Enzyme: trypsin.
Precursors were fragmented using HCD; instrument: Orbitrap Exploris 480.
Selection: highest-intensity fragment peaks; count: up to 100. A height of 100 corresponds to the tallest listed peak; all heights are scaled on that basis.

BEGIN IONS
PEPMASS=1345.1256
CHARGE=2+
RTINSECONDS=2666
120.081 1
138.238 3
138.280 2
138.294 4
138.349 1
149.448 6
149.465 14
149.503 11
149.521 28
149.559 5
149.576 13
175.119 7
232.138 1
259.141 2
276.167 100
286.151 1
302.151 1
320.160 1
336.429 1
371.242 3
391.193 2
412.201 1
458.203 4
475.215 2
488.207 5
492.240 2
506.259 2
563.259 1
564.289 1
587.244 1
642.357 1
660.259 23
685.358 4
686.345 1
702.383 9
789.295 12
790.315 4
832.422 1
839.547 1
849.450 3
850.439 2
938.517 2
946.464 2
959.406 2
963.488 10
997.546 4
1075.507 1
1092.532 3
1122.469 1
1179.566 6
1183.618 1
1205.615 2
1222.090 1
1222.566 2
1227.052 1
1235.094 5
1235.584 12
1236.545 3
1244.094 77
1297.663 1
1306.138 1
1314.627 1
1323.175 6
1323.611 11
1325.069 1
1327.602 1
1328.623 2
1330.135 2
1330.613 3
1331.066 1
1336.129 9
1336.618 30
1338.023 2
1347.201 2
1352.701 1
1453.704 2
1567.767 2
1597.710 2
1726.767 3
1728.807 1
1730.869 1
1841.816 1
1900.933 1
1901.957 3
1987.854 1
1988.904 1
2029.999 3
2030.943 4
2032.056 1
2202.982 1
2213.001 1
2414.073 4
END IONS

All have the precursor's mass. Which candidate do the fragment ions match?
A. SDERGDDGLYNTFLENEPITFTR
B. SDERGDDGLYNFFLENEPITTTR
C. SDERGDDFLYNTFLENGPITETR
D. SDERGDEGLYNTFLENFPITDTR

Answer: D, SDERGDEGLYNTFLENFPITDTR. b and y ions that find a matching peak: 8 for A, 8 for B, 9 for C and 26 for D.

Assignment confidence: high
Fragment matches:
175.119 → y1 +R
276.167 → y2 +T
391.193 → y3 +D
492.240 → y4 +T
702.383 → y6 +PI
849.450 → y7 +F
963.488 → y8 +N
1092.532 → y9 +E
1205.615 → y10 +L
1352.701 → y11 +F
1453.704 → y12 +T
1567.767 → y13 +N
1730.869 → y14 +Y
1900.933 → y16 +GL
2029.999 → y17 +E
1179.566 → y20²⁺ +RGD
1244.094 → y21²⁺ +E
488.207 → b4
660.259 → b6 +GD
789.295 → b7 +E
959.406 → b9 +GL
1122.469 → b10 +Y
1597.710 → b14
1726.767 → b15 +E
1987.854 → b17 +NF
2414.073 → b21
259.141 → y2-NH3
475.215 → y4-NH3
685.358 → y6-NH3
832.422 → y7-NH3
946.464 → y8-NH3
1075.507 → y9-NH3
1235.094 → y21-H2O²⁺
1235.584 → y21-NH3²⁺
1336.129 → parent-H2O²⁺
1336.618 → parent-NH3²⁺
286.151 → ER internal
458.203 → DERG internal
120.081 → immonium F